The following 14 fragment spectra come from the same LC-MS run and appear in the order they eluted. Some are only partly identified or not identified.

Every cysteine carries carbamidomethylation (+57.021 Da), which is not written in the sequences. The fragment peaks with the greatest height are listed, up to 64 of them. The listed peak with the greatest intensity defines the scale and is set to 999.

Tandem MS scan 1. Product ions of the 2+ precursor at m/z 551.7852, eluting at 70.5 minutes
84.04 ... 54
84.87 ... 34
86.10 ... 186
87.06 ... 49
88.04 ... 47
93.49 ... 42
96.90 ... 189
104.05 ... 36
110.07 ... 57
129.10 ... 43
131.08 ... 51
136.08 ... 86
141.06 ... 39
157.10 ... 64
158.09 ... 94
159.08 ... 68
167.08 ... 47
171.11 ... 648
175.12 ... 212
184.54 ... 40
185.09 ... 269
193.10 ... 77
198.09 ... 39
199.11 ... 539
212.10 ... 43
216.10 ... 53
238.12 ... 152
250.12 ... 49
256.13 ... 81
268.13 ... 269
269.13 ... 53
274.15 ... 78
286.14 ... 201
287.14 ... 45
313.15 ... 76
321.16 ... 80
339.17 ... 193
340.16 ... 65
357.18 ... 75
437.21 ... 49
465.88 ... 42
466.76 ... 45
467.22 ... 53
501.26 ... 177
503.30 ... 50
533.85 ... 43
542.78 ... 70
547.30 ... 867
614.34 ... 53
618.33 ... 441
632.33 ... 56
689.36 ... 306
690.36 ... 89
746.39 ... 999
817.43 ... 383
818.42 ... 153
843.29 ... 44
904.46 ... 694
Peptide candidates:
- TPSAGAAPAGFR [0.99]
Explained peaks: 131.08 is int(SA-28) | 141.06 is int(SA-18) | 157.10 is int(PS-28) | 158.09 is y_1-17 | 159.08 is int(SA) | 167.08 is int(PS-18) | 171.11 is a_2 | 175.12 is y_1 | 185.09 is int(PS) | 198.09 is int(SAG-18) | 199.11 is b_2 | 216.10 is int(SAG) | 238.12 is int(PSA-18) | 256.13 is int(PSA) | 268.13 is b_3-18 | 286.14 is b_3 | 313.15 is int(PSAG) | 339.17 is b_4-18 | 357.18 is b_4 | 467.22 is b_6-18 | 501.26 is y_11^2 | 542.78 is precursor-18^2 | 547.30 is y_5 | 618.33 is y_6 | 746.39 is y_8 | 817.43 is y_9 | 904.46 is y_10

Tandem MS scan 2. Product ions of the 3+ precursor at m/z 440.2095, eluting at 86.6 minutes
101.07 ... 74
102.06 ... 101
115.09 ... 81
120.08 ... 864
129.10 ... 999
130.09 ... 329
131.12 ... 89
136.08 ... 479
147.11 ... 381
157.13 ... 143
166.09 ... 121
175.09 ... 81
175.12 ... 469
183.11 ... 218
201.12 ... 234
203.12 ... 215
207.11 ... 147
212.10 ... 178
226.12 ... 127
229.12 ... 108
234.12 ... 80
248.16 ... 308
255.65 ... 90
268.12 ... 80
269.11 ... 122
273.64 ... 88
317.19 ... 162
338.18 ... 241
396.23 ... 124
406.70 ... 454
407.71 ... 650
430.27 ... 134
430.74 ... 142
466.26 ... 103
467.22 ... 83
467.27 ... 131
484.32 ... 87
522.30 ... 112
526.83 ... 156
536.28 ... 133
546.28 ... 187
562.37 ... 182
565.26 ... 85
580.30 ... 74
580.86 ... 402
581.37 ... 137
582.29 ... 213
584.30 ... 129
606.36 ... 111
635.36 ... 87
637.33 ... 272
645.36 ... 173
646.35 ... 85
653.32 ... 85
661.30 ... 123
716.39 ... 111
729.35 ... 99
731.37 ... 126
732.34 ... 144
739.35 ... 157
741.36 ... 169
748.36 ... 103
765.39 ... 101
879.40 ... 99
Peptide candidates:
- LDPNFADAHYR [0.90]
Explained peaks: 120.08 is imm(F) | 136.08 is imm(Y) | 175.12 is y_1 | 201.12 is a_2 | 229.12 is b_2 | 273.64 is y_4^2 | 338.18 is y_2 | 546.28 is y_4 | 661.30 is y_5 | 732.34 is y_6 | 879.40 is y_7

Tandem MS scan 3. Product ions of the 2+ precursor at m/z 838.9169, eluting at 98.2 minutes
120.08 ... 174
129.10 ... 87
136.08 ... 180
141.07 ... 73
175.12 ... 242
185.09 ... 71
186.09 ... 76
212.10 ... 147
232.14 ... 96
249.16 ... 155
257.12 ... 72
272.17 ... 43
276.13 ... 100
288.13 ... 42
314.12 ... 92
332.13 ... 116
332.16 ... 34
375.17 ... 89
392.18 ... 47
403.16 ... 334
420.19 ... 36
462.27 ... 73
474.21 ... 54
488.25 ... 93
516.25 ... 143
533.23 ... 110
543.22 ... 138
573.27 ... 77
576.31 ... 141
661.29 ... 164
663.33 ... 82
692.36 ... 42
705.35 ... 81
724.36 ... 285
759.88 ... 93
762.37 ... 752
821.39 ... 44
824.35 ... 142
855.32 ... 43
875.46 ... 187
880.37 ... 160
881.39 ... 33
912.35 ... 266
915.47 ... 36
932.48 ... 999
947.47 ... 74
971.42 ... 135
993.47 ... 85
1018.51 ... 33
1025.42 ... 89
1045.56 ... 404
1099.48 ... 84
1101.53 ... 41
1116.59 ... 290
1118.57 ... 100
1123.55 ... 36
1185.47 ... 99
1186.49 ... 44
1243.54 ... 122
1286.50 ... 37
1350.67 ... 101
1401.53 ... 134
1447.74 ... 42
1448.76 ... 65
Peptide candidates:
- ASAPSM[+15.9949]ALGIGENSTVR [0.99]
Explained peaks: 141.07 is b_2-18 | 175.12 is y_1 | 185.09 is int(PS) | 212.10 is b_3-18 | 314.12 is int(PSM[+15.9949]-18) | 332.13 is int(PSM[+15.9949]) | 332.16 is int(M[+15.9949]AL) | 403.16 is int(APSM[+15.9949]) | 462.27 is y_4 | 516.25 is int(PSM[+15.9949]AL) | 543.22 is b_6-18 | 573.27 is int(PSM[+15.9949]ALG) | 576.31 is y_5 | 692.36 is y_14-64^2 | 705.35 is y_6 | 724.36 is y_14^2 | 759.88 is y_15^2 | 762.37 is y_7 | 875.46 is y_8 | 915.47 is b_10 | 932.48 is y_9 | 1045.56 is y_10 | 1101.53 is b_12 | 1116.59 is y_11 | 1350.67 is y_13 | 1447.74 is y_14

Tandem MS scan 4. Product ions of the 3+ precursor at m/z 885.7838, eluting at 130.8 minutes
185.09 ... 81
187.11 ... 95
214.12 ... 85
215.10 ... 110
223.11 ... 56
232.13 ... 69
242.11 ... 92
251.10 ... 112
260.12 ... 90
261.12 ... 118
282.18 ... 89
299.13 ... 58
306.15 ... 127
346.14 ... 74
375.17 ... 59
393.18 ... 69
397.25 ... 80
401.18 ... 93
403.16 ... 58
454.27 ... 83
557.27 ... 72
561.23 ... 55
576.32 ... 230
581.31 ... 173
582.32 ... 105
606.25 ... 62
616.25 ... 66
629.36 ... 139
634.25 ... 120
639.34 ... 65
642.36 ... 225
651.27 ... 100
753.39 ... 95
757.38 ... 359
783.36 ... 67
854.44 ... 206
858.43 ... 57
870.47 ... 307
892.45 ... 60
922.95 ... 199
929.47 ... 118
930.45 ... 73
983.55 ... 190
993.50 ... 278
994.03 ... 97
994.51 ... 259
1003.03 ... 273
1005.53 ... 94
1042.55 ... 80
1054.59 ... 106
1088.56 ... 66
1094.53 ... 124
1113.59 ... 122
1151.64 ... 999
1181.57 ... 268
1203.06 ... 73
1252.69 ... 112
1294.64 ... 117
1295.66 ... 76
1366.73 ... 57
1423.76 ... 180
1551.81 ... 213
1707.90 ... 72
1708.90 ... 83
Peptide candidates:
- AAYSSGNPSLGVGAGNTPALIDASAH[+15.9949]IK [0.30]
- something else [0.70]
Explained peaks: 185.09 is int(PS) | 214.12 is int(GVG) | 223.11 is int(YS-28) | 251.10 is int(YS) | 282.18 is int(PAL) | 299.13 is int(NPS) | 306.15 is b_3 | 346.14 is int(SSGN) | 375.17 is b_4-18 | 393.18 is b_4 | 454.27 is int(PSLGV) | 576.32 is y_11^2 | 634.25 is b_7-17 | 642.36 is y_6 | 651.27 is b_7 | 757.38 is y_7 | 870.47 is y_8 | 983.55 is y_9 | 994.03 is y_21-18^2 | 994.51 is y_21-17^2 | 1003.03 is y_21^2 | 1054.59 is y_10 | 1088.56 is y_23^2 | 1151.64 is y_11 | 1252.69 is y_12 | 1366.73 is y_13 | 1423.76 is y_14 | 1551.81 is y_16 | 1707.90 is y_18 | 1708.90 is y_18 M+1

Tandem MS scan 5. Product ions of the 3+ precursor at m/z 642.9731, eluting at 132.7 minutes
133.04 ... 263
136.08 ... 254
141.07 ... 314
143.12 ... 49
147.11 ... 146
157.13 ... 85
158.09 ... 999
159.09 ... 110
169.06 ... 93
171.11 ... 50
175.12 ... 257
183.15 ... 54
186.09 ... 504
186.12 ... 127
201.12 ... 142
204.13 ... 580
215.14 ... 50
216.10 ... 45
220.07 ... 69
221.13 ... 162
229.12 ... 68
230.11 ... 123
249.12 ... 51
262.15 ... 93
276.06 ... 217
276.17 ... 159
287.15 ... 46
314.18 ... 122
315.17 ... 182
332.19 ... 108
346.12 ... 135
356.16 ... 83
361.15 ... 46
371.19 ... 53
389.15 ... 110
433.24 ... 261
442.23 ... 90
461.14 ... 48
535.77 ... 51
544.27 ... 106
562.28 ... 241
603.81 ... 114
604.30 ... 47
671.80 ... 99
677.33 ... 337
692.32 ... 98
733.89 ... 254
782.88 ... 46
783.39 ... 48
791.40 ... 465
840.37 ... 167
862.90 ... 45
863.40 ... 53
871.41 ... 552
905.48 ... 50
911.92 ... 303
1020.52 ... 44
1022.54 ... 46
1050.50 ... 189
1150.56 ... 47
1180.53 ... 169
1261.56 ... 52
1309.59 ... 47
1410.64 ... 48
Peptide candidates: not identified

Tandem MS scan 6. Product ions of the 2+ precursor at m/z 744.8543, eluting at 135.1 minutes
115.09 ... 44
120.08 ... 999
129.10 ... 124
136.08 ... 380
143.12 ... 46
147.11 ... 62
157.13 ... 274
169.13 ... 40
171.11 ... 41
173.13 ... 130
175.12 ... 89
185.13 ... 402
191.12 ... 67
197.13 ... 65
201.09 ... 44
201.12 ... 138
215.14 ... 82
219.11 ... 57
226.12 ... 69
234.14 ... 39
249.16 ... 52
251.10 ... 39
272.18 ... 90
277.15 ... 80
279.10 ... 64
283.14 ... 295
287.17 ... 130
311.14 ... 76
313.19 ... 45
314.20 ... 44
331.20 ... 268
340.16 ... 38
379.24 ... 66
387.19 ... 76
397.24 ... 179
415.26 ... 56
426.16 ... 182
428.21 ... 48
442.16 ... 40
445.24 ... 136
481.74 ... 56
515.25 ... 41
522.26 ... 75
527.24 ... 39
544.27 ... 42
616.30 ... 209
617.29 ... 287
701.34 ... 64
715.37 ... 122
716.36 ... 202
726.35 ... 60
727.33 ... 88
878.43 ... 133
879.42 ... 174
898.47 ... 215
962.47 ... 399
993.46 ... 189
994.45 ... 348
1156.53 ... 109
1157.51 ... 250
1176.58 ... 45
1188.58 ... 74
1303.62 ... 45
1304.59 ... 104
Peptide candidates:
- LAFYDYVGN[+0.9840]NPSK [0.95]
Explained peaks: 120.08 is imm(F) | 129.10 is y_1-18 | 136.08 is imm(Y) | 147.11 is y_1 | 157.13 is a_2 | 185.13 is b_2 | 191.12 is int(AF-28) | 219.11 is int(AF) | 234.14 is y_2 | 251.10 is int(YD-28) | 279.10 is int(YD) | 283.14 is int(FY-28) | 311.14 is int(FY) | 313.19 is y_3-18 | 331.20 is y_3 | 426.16 is int(FYD) | 428.21 is y_4-17 | 442.16 is int(YDY) | 445.24 is y_4 | 617.29 is y_6 | 716.36 is y_7 | 879.42 is y_8 | 994.45 is y_9 | 1157.51 is y_10 | 1304.59 is y_11

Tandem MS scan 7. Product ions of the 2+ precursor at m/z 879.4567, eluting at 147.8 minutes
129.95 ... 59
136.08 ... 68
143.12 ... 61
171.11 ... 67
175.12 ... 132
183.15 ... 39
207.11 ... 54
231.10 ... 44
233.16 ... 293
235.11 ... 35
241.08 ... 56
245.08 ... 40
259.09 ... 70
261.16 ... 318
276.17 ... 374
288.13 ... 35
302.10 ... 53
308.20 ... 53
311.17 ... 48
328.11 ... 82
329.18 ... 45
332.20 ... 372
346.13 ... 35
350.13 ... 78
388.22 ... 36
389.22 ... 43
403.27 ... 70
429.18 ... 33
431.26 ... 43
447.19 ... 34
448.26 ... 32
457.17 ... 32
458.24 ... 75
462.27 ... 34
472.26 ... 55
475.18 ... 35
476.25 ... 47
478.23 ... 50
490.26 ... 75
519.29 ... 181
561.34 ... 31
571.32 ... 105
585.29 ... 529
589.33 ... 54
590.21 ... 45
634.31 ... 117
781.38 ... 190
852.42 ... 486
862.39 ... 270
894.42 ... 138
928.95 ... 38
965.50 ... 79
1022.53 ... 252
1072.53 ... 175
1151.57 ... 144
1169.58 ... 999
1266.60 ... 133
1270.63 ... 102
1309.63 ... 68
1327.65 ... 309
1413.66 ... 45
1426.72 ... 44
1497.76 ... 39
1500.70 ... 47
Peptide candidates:
- FIAVGTPPLPTGESDTR [0.99]
Explained peaks: 143.12 is int(AV-28) | 171.11 is int(AV) | 175.12 is y_1 | 233.16 is a_2 | 261.16 is b_2 | 276.17 is y_2 | 308.20 is int(PPL) | 329.18 is int(AVGT) | 332.20 is b_3 | 403.27 is a_4 | 431.26 is b_4 | 478.23 is y_4 | 561.34 is a_6 | 571.32 is b_6-18 | 585.29 is y_11^2 | 589.33 is b_6 | 862.39 is y_8 | 1072.53 is y_10 | 1151.57 is y_11-18 | 1169.58 is y_11 | 1270.63 is y_12 | 1309.63 is y_13-18 | 1327.65 is y_13 | 1426.72 is y_14 | 1497.76 is y_15

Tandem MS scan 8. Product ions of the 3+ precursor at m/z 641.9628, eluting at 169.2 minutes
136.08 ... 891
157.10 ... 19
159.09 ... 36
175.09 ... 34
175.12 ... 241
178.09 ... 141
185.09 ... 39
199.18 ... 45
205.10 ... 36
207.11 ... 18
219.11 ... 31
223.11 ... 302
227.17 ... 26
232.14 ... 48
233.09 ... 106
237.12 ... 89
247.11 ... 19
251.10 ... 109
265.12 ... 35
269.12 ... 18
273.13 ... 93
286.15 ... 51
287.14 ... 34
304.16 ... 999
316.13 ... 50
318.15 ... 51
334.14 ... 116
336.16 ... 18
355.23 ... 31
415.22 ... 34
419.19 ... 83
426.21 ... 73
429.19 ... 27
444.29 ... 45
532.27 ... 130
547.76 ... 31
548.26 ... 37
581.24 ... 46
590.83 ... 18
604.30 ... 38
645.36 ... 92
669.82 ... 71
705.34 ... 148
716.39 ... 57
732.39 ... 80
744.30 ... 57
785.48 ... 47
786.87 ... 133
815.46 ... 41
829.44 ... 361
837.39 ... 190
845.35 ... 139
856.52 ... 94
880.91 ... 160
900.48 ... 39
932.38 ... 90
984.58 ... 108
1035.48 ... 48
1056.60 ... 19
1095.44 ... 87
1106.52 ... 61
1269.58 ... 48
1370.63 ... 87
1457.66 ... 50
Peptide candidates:
- YSTYAMLAGDPSILDER and a sodium ion in place of a proton (+21.982 Da), position not fixed by the fragments [0.90]
Explained peaks: 136.08 is imm(Y) | 157.10 is int(PS-28) | 175.12 is y_1 | 185.09 is int(PS) | 199.18 is int(IL-28) | 223.11 is a_2 | 227.17 is int(IL) | 233.09 is b_2-18 | 237.12 is int(TY-28) | 247.11 is int(TY-18) | 251.10 is b_2 | 265.12 is int(TY) | 286.15 is y_2-18 | 287.14 is y_2-17 | 304.16 is y_2 | 318.15 is int(TYA-18) | 334.14 is b_3-18 | 336.16 is int(TYA) | 415.22 is y_7^2 | 419.19 is y_3 | 532.27 is y_4 | 547.76 is y_10^2 | 548.26 is y_10^2 M+1 | 604.30 is y_11^2 | 645.36 is y_5 | 669.82 is y_12^2 | 705.34 is y_13^2 | 732.39 is y_6 | 786.87 is y_14^2 | 829.44 is y_7 | 837.39 is y_15^2 | 880.91 is y_16^2 | 1095.44 is b_10

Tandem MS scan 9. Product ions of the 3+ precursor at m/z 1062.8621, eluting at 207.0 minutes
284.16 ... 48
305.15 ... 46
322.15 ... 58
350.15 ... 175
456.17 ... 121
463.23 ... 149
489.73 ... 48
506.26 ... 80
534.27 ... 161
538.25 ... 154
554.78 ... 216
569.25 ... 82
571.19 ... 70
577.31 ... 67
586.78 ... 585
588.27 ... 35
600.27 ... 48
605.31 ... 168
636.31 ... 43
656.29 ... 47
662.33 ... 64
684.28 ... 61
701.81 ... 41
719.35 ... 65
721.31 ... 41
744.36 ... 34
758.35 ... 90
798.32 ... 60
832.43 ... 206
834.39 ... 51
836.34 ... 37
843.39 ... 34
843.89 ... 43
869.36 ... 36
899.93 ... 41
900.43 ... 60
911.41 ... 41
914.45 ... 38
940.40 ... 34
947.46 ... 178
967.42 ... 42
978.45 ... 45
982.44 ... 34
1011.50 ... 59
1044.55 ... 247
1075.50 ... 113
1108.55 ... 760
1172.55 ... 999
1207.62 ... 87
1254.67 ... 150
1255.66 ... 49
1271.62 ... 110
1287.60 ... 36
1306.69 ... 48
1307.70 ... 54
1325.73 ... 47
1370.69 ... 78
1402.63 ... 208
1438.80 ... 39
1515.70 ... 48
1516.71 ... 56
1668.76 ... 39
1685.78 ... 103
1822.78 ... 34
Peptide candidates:
- YWLAAGGIDPDQEISTIVVPPPQMVAN[+0.9840]M[+15.9949]R as its M+1 isotope [0.65]
- YWLAAGGIDPDQEISTIVVPPPQ[+0.9840]MVANM[+15.9949]R as its M+1 isotope [0.10]
- YWLAAGGIDPDQEISTIVVPPPQMVANM[+15.9949]R as its M+2 isotope [0.10]
- something else [0.15]
A deamidated peptide is hard to tell from a heavier isotope of the unmodified one.
Explained peaks, taking the likeliest candidate: 322.15 is y_2 | 350.15 is b_2 | 463.23 is b_3 | 534.27 is b_4 | 577.31 is a_5 | 605.31 is b_5 | 662.33 is b_6 | 719.35 is b_7 | 832.43 is b_8 | 947.46 is b_9 | 1287.60 is b_12

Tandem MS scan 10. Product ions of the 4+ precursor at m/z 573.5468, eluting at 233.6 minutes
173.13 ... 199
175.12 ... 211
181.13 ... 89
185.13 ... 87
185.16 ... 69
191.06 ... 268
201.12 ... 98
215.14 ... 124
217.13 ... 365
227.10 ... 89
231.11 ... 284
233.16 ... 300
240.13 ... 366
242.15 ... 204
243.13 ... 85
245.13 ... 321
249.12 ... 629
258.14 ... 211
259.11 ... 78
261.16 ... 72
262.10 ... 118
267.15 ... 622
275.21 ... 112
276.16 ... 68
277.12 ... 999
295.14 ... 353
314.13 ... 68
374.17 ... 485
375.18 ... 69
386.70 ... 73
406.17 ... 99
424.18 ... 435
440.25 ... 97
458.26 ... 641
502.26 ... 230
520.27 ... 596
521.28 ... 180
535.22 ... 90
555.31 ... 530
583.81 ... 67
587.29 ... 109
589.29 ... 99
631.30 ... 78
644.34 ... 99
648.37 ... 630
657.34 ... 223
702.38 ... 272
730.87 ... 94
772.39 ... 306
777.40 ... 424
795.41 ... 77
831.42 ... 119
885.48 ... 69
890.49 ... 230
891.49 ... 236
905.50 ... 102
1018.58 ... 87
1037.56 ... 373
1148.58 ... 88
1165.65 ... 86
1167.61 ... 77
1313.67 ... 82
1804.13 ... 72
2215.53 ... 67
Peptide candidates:
- KISEPFEFFEFIEKPFEK [0.99]
Explained peaks: 258.14 is y_2-18 | 276.16 is y_2 | 374.17 is int(EPF) | 424.18 is int(FEF) | 440.25 is b_4-18 | 458.26 is b_4 | 502.26 is y_4-18 | 520.27 is y_4 | 555.31 is b_5 | 583.81 is y_9^2 | 648.37 is y_5 | 657.34 is y_10^2 | 702.38 is b_6 | 730.87 is y_11^2 | 777.40 is y_6 | 831.42 is b_7 | 890.49 is y_7 | 891.49 is y_7 M+1 | 1037.56 is y_8 | 1148.58 is y_9-18 | 1313.67 is y_10

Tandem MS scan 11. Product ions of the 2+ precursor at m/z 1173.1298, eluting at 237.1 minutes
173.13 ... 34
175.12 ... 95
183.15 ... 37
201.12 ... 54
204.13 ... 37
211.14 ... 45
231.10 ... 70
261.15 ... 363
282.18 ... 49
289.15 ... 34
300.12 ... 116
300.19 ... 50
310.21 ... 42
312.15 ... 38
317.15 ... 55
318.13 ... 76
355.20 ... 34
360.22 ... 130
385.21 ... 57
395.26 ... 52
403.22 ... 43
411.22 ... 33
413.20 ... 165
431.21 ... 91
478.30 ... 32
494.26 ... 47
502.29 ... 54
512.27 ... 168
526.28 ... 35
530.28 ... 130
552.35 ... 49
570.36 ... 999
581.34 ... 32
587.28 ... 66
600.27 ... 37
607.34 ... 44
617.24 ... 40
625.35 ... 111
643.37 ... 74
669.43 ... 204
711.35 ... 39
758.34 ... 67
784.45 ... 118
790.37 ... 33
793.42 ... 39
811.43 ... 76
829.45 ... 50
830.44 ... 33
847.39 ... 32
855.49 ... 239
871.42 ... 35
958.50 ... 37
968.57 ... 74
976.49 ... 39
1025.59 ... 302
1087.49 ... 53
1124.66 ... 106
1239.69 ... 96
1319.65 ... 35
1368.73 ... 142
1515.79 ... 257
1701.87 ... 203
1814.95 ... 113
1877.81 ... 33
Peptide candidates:
- TESLVLWFEDVGIADVPLVGGK as its M+1 isotope [0.99]
Explained peaks: 173.13 is int(SL-28) | 183.15 is int(PL-28) | 201.12 is int(SL) | 204.13 is y_2 | 211.14 is int(PL) | 231.10 is b_2 | 261.15 is y_3 | 300.12 is b_3-18 | 310.21 is int(VPL) | 312.15 is int(DVP) | 318.13 is b_3 | 360.22 is y_4 | 385.21 is int(DVGI) | 403.22 is a_4 | 413.20 is b_4-18 | 431.21 is b_4 | 502.29 is a_5 | 512.27 is b_5-18 | 530.28 is b_5 | 570.36 is y_6 | 625.35 is b_6-18 | 643.37 is b_6 | 669.43 is y_7 | 784.45 is y_8 | 811.43 is b_7-18 | 855.49 is y_9 | 958.50 is b_8-18 | 968.57 is y_10 | 1025.59 is y_11 | 1124.66 is y_12 | 1239.69 is y_13 | 1319.65 is b_11 | 1368.73 is y_14 | 1515.79 is y_15 | 1701.87 is y_16 | 1814.95 is y_17

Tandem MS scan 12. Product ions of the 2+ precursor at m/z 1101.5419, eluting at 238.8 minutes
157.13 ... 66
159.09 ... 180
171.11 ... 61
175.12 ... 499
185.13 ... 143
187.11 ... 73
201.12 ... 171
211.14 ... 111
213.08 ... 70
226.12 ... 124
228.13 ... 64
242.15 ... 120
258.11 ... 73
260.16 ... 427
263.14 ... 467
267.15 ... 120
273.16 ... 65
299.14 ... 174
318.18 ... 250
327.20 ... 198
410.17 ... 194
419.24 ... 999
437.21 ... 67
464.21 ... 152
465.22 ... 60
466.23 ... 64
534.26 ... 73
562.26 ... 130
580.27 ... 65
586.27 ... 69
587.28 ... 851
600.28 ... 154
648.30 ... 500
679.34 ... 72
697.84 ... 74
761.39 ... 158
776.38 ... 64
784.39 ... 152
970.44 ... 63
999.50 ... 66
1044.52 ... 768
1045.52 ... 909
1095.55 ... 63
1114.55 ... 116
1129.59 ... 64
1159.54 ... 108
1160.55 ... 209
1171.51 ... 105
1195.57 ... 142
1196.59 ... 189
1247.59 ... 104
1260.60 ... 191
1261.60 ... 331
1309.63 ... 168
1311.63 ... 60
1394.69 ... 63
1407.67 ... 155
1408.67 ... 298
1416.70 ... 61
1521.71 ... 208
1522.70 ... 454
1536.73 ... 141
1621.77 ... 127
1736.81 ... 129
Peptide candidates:
- GLFFDVNFTDPWIGGDPFR as its M+2 isotope [0.60]
- GLFFDVN[+0.9840]FTDPWIGGDPFR as its M+1 isotope [0.25]
A deamidated peptide is hard to tell from a heavier isotope of the unmodified one.
Explained peaks, taking the likeliest candidate: 159.09 is imm(W) | 171.11 is b_2 | 175.12 is y_1 | 228.13 is int(IGG) | 318.18 is b_3 | 410.17 is int(FFD) | 419.24 is y_3 | 534.26 is y_4 | 562.26 is b_5-18 | 580.27 is b_5 | 648.30 is y_6 | 679.34 is b_6 | 761.39 is y_7 | 1044.52 is y_9 | 1045.52 is y_9 M+1 | 1159.54 is y_10 | 1160.55 is y_10 M+1 | 1260.60 is y_11 | 1261.60 is y_11 M+1 | 1407.67 is y_12 | 1408.67 is y_12 M+1 | 1521.71 is y_13

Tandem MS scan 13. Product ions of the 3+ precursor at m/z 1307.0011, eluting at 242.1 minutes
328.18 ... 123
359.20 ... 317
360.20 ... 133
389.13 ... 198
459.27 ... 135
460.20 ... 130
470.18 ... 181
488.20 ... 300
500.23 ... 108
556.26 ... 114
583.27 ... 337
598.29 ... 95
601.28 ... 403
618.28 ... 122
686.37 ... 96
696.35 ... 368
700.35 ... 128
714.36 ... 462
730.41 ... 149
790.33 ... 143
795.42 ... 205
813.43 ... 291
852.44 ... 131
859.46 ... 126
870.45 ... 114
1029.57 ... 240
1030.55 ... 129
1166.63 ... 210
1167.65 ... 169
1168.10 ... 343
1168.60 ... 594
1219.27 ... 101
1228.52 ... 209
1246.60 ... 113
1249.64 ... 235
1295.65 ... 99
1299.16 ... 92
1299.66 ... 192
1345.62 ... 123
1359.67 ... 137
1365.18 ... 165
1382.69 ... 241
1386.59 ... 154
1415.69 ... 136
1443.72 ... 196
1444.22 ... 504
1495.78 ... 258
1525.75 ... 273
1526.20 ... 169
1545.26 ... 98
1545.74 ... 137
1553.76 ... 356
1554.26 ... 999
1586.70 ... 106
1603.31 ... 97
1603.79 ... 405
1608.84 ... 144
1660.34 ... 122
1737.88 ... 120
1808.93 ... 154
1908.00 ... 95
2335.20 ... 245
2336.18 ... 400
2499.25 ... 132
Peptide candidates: unidentified

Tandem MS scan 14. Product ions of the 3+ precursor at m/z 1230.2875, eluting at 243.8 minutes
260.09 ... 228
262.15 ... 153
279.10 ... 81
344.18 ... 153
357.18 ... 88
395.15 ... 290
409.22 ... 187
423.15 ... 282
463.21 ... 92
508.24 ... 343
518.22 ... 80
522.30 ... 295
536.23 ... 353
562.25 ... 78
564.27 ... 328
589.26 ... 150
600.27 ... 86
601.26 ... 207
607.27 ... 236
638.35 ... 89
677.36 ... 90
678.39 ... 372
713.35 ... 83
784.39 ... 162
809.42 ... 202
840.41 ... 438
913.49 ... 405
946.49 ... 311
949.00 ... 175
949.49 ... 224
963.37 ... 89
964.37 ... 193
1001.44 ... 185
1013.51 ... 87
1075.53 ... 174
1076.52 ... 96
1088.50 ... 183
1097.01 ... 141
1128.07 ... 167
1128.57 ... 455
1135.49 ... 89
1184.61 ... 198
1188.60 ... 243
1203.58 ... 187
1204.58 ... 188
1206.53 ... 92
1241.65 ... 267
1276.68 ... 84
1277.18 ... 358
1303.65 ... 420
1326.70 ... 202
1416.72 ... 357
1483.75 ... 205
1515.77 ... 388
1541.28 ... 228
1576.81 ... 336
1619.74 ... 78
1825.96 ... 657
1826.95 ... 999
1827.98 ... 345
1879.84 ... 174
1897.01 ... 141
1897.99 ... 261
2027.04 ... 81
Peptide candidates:
- GSDYLADQDAVALLTQ[+0.9840]EAPNVVIDLEHMGVLFSR as its M+1 isotope [0.70]
- GSDYLADQDAVALLTQEAPNVVIDLEHMGVLFSR as its M+2 isotope [0.20]
A deamidated peptide is hard to tell from a heavier isotope of the unmodified one.
Explained peaks, taking the likeliest candidate: 260.09 is b_3 | 262.15 is y_2 | 279.10 is int(DY) | 344.18 is int(LTQ[+0.9840]) | 357.18 is int(DAVA) | 395.15 is a_4 | 409.22 is y_3 | 423.15 is b_4 | 463.21 is int(DYLA) | 508.24 is a_5 | 518.22 is b_5-18 | 522.30 is y_4 | 536.23 is b_5 | 589.26 is b_6-18 | 607.27 is b_6 | 638.35 is int(PNVVID) | 678.39 is y_6 | 809.42 is y_7 | 913.49 is y_16^2 | 946.49 is y_8 | 949.00 is y_17^2 | 949.49 is y_17^2 M+1 | 1013.51 is y_18^2 | 1075.53 is y_9 | 1128.57 is y_20^2 | 1135.49 is b_11 | 1188.60 is y_10 | 1206.53 is b_12 | 1241.65 is y_22^2 | 1277.18 is y_23^2 | 1303.65 is y_11 | 1326.70 is y_24^2 | 1416.72 is y_12 | 1483.75 is y_27^2 | 1515.77 is y_13 | 1541.28 is y_28^2 | 1576.81 is y_29^2 | 1825.96 is y_16 | 1826.95 is y_16 M+1 | 1897.01 is y_17

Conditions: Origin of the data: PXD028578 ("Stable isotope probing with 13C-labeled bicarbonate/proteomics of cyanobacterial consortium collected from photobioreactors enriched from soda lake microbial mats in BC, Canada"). The sample material stems from Phormidium sp. OSCR. Stable isotope probing with 13C-bicarbonate combined with metaproteomics was used to follow carbon transfer from the cyanobacterium Candidatus Phormidium alkaliphilum to heterotrophic members of an alkaliphilic soda-lake consortium. Cultures from a stirred photobioreactor received 2% 13C bicarbonate under a 16:8 h light:dark cycle. Samples were taken initially and at the end of each day and night over two days. Cell pellets lysed in SDT buffer with bead beating and heating; FASP tryptic digestion; nanoLC on 50 cm PepMap C18 column, 260 min gradient, Q Exactive Plus Orbitrap; 13C/12C of peptides by Calis-p. The sample: material: cell pellet; treatment: 13C-bicarbonate (2% 13C); setting: stirred photobioreactor, 16:8 h light:dark. Digestion of the proteins employed trypsin. Fragmented using HCD.